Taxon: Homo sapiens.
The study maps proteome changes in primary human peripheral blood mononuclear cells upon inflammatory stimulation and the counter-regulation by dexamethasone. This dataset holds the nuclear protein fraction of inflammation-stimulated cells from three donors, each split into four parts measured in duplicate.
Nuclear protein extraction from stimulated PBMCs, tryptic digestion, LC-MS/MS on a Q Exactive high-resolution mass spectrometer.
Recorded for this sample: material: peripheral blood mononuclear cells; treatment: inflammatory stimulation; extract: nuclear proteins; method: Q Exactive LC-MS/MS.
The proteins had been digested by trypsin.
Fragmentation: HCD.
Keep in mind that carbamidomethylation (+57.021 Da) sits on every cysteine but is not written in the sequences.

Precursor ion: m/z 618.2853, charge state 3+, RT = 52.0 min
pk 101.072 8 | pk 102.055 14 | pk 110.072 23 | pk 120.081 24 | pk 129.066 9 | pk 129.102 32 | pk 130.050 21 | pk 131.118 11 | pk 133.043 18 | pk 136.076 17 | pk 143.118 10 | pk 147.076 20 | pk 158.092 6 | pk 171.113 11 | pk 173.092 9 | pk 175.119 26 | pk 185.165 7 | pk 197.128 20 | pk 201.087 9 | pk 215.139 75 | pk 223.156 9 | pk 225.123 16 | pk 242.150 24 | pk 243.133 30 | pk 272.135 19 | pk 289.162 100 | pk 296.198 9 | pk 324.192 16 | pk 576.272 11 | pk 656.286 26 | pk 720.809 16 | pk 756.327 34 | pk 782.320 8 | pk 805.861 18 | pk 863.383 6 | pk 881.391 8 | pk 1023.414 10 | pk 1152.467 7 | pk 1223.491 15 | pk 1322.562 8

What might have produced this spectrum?
1) ELVAECGGRVCAFDNR [99%]

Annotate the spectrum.
102.055 (a(1)), 120.081 (imm F), 133.043 (imm C(cam)), 143.118 (int VA-CO), 158.092 (y(1)-NH3), 171.113 (int VA), 173.092 (int AE-CO), 175.119 (y(1)), 201.087 (int AE), 215.139 (a(2)), 225.123 (b(2)-H2O), 243.133 (b(2)), 272.135 (y(2)-NH3), 289.162 (y(2)), 324.192 (b(3)-H2O), 576.272 (y(10)++), 656.286 (y(11)++), 720.809 (y(12)++), 756.327 (y(13)++), 782.320 (y(6)), 805.861 (y(14)++), 863.383 (y(7)-H2O), 881.391 (y(7))

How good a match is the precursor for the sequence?
That is an error of -0.8 ppm, since the calculated m/z is 618.2858.

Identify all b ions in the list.
b2.

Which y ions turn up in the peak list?
y1, y2, y6, y7, y10, y11, y12, y13 and y14.

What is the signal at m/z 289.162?
The ion y(2) gives the peak at m/z 289.162; it corresponds to the last 2 residues (NR), charge 1+.